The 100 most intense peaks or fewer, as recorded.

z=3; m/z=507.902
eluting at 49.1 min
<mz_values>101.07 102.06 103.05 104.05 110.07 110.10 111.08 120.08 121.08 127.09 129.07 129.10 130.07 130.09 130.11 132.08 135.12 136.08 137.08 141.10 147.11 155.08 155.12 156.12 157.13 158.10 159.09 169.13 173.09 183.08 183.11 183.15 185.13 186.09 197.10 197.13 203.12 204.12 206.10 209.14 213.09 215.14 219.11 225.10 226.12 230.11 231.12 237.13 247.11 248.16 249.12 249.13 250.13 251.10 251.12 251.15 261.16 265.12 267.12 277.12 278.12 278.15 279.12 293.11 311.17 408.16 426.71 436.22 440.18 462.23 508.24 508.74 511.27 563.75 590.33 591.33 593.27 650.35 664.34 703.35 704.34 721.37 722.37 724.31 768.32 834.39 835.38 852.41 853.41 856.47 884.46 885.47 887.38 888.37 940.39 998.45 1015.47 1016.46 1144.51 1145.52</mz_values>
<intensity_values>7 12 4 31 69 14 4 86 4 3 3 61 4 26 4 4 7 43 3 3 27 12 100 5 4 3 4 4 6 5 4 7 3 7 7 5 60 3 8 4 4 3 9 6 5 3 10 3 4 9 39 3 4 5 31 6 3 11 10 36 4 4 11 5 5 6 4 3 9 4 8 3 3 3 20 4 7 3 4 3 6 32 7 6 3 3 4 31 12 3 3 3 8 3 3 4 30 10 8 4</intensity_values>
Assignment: VMFEYMMGRETK
Assignment confidence: 99%
Chemical formula: C66H104N16O19S3
Matched intensity: 49%
Cleavages seen: 8 of 11
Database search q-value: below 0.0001
Source protein: Golgin subfamily A member 4 (Golga4, Q91VW5)
Protein positions: 2191-2202
Stretches of unproven order: V1-M2, G8-E10
Interpreted peaks:
mz,ion
102.06,imm(E)
104.05,imm(M)
120.08,imm(F)
121.08,imm(F) 13C
129.10,y1-H2O
130.09,y1-NH3
130.11,y1-H2O 13C
136.08,imm(Y)
137.08,imm(Y) 13C
147.11,y1
203.12,a2
204.12,a2 13C
231.12,b2
248.16,y2
408.16,MFE internal
426.71,y7^2+
440.18,FEY internal
563.75,y9-H2O^2+
590.33,y5
591.33,y5 13C
703.35,y6-H2O
704.34,y6-NH3
721.37,y6
722.37,y6 13C
834.39,y7-H2O
835.38,y7-NH3
852.41,y7
853.41,y7 13C
998.45,y8-NH3
1015.47,y8
1144.51,y9
1145.52,y9 13C

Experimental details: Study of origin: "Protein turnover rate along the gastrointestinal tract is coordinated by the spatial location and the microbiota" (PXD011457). Sample source (organism): Mus musculus. Sample details: fraction: SAX fraction pH 3. Proteolysis: trypsin. Fragmentation type: HCD.